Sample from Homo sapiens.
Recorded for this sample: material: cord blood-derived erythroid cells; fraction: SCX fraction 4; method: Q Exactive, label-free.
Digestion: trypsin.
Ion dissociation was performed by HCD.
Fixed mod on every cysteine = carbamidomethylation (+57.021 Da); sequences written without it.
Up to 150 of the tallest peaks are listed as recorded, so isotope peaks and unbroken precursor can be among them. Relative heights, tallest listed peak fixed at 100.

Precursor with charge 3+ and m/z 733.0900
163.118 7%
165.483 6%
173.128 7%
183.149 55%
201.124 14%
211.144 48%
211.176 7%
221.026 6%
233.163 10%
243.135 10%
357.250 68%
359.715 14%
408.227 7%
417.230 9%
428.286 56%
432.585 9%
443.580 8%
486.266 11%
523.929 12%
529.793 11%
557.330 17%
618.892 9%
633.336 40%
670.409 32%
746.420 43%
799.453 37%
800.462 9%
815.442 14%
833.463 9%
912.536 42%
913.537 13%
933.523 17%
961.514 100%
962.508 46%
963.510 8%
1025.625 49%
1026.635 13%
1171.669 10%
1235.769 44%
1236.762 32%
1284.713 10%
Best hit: SREIFLSQPILLELEAPLK picked at isotope +1 (90%)
Mods: none | Elemental formula: C102H170N24O29 | Calculated monoisotopic mass: 2195.2566 Da | Bond coverage: 13 of 18 | Measured neutral mass: 2196.248 Da (M+1 peak) | Residues the ladder does not order: S1-I4, P17-K19
Fragment annotation:
int. LS-28	173.128
int. PI-28	183.149
int. LS	201.124
int. PI	211.144
int. EI	243.135
y3	357.250
b7-18^2+	408.227
b7^2+	417.230
y4	428.286
b4	486.266
b9^2+	529.793
y5	557.330
b5	633.336
y6	670.409
b6	746.420
y7	799.453
y7 isotope	800.462
b7-18	815.442
b7	833.463
y8	912.536
y8 isotope	913.537
a8	933.523
b8	961.514
y9	1025.625
y9 isotope	1026.635
b10	1171.669
y11	1235.769
y11 isotope	1236.762
b11	1284.713